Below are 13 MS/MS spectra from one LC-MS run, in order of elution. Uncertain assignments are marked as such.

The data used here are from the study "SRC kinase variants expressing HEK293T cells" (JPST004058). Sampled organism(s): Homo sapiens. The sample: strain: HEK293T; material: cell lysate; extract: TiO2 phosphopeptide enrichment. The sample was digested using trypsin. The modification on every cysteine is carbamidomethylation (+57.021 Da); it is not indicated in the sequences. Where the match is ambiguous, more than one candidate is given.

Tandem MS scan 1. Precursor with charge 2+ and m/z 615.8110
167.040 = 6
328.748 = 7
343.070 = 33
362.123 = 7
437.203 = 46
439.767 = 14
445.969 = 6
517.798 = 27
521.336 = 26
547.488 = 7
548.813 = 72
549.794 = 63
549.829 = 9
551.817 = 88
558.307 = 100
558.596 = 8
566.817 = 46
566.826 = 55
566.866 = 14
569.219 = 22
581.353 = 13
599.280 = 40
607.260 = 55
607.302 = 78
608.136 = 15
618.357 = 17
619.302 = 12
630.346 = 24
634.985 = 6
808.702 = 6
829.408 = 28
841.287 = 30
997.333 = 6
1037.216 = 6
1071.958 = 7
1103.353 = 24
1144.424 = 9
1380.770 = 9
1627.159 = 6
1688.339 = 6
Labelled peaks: none made
ID: not identified

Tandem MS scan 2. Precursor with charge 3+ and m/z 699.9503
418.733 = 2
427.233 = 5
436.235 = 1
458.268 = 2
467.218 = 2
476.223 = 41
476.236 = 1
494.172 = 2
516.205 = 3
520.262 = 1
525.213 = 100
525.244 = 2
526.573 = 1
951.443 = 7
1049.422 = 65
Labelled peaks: none made
ID: no confident match

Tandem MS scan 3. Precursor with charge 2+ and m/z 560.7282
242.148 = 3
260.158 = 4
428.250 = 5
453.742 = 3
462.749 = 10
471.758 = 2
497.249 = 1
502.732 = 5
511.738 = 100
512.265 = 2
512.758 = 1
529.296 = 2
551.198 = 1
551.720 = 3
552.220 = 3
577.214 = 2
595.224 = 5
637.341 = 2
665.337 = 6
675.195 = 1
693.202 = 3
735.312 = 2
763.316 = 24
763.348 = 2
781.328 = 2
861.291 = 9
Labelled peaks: none made
ID: unidentified

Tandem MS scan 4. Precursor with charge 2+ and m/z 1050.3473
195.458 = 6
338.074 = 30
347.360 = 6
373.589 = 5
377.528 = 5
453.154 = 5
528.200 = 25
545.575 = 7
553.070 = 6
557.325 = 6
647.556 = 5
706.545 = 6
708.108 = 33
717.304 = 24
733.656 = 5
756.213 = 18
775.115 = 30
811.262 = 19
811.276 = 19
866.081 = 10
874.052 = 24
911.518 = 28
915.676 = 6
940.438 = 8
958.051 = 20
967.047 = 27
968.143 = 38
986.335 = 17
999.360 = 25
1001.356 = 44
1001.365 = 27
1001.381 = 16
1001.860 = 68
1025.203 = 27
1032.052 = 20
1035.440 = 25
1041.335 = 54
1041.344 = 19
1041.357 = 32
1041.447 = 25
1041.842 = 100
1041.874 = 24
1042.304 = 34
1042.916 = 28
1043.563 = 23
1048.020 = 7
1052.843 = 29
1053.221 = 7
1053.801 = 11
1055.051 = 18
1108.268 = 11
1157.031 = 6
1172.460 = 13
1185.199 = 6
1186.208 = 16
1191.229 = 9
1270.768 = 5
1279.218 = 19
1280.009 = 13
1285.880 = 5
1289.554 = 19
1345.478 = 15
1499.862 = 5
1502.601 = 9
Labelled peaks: none made
ID: no confident match

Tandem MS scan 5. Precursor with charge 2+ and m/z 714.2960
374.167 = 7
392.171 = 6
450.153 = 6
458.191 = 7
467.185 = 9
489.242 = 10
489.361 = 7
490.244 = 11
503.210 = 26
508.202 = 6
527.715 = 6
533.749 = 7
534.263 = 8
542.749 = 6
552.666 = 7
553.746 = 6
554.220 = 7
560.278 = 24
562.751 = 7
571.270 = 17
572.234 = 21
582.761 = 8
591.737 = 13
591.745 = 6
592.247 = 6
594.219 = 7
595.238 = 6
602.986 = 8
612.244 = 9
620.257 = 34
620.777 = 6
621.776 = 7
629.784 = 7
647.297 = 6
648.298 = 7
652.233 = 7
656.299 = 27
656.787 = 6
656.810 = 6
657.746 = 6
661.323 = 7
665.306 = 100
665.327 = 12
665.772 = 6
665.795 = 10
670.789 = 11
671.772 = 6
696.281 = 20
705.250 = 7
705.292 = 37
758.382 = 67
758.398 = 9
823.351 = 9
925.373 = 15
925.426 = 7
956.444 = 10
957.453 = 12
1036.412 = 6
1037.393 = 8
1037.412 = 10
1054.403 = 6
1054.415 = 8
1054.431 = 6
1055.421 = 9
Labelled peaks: none made
ID: none found

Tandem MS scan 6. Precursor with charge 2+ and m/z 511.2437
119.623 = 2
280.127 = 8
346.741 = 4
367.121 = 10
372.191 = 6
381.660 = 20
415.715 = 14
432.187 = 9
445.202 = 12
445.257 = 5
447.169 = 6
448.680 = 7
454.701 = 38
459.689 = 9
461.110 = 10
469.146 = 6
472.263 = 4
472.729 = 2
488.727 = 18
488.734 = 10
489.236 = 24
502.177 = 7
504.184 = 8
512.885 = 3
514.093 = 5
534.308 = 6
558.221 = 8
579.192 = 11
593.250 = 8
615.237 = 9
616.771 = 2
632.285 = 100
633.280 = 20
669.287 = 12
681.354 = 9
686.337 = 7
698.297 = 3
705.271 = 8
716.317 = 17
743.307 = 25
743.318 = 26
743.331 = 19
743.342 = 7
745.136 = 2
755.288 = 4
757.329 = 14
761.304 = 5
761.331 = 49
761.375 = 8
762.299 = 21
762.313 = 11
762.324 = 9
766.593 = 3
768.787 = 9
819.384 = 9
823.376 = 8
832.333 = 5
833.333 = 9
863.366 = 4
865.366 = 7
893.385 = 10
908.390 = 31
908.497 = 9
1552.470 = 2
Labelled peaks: none made
ID: not identified

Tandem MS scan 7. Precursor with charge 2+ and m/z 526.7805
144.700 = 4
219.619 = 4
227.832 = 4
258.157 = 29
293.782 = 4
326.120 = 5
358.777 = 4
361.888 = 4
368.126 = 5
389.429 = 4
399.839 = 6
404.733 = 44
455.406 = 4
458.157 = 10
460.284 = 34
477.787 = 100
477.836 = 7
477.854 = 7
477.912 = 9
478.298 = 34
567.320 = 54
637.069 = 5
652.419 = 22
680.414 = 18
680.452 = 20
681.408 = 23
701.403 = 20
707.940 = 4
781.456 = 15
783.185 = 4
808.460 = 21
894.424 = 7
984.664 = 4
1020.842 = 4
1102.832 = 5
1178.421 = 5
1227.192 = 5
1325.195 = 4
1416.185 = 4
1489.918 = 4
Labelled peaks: none made
ID: not identified

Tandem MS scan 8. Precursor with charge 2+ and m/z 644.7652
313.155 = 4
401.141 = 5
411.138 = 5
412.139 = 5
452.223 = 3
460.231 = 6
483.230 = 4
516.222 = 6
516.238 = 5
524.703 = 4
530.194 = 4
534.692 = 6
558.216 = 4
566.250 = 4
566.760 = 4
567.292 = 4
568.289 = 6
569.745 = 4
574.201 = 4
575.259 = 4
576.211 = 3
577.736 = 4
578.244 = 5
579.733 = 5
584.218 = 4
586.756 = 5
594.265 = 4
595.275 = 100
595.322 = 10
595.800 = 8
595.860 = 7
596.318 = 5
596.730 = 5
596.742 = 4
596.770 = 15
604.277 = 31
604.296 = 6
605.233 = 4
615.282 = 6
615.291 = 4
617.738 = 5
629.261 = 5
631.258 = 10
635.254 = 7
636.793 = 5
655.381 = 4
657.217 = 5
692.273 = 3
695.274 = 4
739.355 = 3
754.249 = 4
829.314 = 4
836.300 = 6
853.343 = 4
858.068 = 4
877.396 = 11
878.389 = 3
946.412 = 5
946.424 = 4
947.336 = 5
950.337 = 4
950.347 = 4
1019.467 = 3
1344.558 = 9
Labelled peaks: none made
ID: unknown

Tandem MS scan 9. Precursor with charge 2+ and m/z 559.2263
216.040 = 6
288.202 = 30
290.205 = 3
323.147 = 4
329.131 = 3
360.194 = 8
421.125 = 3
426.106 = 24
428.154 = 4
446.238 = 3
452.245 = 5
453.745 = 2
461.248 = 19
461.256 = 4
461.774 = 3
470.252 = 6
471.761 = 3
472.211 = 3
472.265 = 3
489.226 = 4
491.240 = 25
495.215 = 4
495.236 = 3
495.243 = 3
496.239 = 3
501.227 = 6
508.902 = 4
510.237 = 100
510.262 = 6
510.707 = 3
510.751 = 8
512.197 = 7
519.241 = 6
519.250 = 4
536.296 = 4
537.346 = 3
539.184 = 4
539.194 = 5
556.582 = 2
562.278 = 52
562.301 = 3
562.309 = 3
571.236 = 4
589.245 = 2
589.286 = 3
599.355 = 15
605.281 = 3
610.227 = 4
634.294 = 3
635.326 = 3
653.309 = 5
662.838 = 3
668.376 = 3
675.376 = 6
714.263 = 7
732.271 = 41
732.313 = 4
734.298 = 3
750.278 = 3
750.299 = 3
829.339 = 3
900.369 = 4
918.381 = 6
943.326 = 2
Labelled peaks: none made
ID: none found

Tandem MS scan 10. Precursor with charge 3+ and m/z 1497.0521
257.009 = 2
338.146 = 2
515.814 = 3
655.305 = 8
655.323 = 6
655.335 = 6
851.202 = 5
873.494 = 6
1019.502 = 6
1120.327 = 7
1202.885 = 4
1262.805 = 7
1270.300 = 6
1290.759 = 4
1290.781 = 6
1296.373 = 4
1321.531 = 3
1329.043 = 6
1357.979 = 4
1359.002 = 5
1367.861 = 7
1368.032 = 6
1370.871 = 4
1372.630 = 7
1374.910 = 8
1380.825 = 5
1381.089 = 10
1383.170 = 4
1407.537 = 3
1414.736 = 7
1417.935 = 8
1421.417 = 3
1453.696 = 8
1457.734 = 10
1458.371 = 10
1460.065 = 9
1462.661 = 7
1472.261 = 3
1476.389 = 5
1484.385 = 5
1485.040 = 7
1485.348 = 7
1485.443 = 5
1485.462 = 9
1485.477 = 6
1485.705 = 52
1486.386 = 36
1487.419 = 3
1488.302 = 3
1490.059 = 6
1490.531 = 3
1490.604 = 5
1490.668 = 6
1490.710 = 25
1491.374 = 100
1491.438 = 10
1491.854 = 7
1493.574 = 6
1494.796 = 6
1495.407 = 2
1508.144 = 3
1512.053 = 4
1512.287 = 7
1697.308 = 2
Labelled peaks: none made
ID: no peptide assigned

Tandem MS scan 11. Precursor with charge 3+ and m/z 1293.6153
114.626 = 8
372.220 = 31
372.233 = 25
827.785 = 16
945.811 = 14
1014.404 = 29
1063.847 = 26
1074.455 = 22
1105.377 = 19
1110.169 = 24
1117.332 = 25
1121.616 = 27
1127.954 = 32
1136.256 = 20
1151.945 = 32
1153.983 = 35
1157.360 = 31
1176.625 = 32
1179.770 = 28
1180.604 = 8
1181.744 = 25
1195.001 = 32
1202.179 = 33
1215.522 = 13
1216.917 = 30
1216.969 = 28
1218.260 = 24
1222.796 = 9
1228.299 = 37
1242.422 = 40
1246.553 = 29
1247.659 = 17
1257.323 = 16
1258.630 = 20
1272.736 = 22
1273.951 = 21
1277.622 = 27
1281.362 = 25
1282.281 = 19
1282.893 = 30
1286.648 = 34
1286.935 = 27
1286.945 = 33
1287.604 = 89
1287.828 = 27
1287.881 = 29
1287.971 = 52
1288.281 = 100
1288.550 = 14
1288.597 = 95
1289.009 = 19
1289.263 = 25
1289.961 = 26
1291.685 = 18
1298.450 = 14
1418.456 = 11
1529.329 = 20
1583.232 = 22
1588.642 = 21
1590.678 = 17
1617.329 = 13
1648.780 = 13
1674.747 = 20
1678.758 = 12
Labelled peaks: none made
ID: no peptide assigned

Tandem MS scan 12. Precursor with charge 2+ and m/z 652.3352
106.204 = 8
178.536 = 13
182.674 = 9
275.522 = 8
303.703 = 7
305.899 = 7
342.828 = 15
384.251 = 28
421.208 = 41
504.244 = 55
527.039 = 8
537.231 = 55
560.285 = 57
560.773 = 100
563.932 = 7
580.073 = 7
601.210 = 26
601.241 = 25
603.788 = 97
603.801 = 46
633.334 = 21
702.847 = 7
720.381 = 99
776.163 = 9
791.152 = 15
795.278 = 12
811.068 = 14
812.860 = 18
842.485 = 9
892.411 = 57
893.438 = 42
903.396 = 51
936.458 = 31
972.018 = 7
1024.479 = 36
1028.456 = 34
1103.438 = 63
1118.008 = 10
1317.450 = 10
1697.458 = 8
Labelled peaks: none made
ID: none found

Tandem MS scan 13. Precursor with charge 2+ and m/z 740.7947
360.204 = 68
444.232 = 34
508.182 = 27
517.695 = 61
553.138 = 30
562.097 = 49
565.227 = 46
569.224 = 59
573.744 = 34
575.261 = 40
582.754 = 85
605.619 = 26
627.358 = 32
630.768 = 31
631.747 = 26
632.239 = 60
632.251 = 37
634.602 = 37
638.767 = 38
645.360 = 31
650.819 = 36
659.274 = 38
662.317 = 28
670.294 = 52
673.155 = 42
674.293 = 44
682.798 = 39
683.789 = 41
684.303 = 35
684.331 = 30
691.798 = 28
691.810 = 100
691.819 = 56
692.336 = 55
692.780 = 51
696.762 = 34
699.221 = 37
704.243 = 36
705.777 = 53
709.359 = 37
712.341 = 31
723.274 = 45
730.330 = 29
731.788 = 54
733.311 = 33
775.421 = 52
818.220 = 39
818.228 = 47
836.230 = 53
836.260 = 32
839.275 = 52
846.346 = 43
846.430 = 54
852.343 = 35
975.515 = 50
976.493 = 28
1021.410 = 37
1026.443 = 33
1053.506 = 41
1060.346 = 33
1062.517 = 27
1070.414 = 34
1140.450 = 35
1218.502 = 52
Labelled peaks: none made
ID: unassigned